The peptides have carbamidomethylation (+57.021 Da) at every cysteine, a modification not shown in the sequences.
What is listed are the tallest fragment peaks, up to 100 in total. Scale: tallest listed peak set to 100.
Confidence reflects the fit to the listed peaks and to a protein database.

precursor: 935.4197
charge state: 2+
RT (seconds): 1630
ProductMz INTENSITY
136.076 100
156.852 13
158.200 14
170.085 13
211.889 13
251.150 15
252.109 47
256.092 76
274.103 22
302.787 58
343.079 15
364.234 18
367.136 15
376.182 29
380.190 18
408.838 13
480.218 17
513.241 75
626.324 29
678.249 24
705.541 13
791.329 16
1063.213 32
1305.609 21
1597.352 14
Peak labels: immonium Y at 136.076, b3-18 at 256.092, y4 at 513.241, internal-HN at 252.109, y3 at 376.182, y5 at 626.324, b3 at 274.103, y11 at 1305.609, internal-HII at 364.234, internal-EHI at 380.190, internal-IHND at 480.218, internal-HND at 367.136, internal-HI at 251.150
Ranked matches:
  GSEYQGDQEHIIHNDK, probability 90%
Modifications: none; Chemical formula: C78H116N24O30; Cleavages seen: 5 of 15; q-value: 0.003; Source protein: U3 small nucleolar RNA-associated protein 15 (UTP15, Q04305); Protein's organism: Saccharomyces cerevisiae

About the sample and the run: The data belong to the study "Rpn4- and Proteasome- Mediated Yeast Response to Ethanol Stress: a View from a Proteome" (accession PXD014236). The sample originates from Saccharomyces cerevisiae. Recorded for this sample: medium: YPD. Digestion was done with trypsin. Instrument | Q Exactive HF.